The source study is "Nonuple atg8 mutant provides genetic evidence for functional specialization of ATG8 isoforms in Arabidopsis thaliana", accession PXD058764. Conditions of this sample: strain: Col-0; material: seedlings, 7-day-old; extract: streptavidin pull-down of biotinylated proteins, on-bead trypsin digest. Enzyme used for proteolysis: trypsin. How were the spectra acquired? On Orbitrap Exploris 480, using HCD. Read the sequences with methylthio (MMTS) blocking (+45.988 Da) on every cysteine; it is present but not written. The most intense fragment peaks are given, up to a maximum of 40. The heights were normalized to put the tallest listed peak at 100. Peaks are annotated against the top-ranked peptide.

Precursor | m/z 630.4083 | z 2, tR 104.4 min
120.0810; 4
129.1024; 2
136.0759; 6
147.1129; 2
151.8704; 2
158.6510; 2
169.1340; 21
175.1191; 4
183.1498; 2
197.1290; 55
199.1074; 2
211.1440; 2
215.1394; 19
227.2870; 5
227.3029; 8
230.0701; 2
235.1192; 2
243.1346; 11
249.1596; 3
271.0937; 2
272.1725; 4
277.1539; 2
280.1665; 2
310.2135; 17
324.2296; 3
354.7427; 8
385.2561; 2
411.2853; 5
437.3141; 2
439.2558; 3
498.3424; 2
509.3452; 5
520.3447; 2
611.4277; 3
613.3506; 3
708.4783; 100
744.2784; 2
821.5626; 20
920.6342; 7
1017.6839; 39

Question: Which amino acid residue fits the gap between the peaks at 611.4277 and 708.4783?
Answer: The difference is 97.0506, which corresponds to proline (P), residue mass 97.0528.

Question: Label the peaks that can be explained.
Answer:
175.1191,y1
272.1725,y2
385.2561,y3
498.3424,y4
611.4277,y5
708.4783,y6
354.7427,y6(2+)
821.5626,y7
411.2853,y7(2+)
920.6342,y8
1017.6839,y9
509.3452,y9(2+)
243.1346,b2
439.2558,b4
215.1394,a2
169.1340,int PV-CO
183.1498,int IP-CO
197.1290,int PV
211.1440,int IP
310.2135,int PVI
324.2296,int IPL
437.3141,int IPLL

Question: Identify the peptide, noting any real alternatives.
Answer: {"IEPVIPLLIPR": "secure, 99%"}

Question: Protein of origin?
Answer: Cytochrome P450 83A1 (CYP83A1, P48421), residues 363 to 373; it is shared, with other genes numbering 2.

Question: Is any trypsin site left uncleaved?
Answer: No site was missed.

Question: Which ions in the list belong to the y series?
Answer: y1, y2, y3, y4, y5, y6, y7, y8 and y9.

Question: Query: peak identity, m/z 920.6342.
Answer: The ion at m/z 920.6342 is y8, corresponding to the last 8 residues (VIPLLIPR), charge 1+.